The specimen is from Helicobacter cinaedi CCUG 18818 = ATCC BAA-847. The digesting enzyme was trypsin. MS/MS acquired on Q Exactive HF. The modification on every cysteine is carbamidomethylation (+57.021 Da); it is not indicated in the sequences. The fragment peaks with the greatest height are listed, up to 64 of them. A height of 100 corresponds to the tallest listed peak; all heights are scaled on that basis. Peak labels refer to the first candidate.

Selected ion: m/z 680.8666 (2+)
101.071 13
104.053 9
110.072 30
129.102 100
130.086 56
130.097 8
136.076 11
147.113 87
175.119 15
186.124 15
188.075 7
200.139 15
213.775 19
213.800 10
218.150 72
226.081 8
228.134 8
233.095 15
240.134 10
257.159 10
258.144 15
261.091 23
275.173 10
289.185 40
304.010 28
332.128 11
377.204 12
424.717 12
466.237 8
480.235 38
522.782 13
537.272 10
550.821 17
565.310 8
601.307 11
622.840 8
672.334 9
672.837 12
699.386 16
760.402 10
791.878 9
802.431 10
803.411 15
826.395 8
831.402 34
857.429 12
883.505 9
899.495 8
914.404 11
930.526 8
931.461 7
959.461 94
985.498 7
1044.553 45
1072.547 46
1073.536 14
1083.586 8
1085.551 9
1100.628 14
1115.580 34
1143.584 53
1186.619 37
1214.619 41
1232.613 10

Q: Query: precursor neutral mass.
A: Result 1359.719 Da; calc: (m/z − 1.00728) × 2.

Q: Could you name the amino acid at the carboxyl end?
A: Lysine, written K.

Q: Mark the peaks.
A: 147.113: y1; 218.150: y2; 289.185: y3; 550.821: y10++; 261.091: b2; 332.128: b3; 601.307: b5; 831.402: b7; 959.461: b8; 480.235: b8++; 1072.547: b9; 1143.584: b10; 1214.619: b11; 129.102: y1-H2O; 130.086: y1-NH3; 200.139: y2-H2O; 899.495: y8-NH3; 233.095: a2; 803.411: a7; 931.461: a8; 1044.553: a9; 1115.580: a10; 1186.619: a11; 101.071: immonium Q; 104.053: immonium M

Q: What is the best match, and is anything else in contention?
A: MEALRTEQIAAK
Probability correct: 99%
Close rivals: none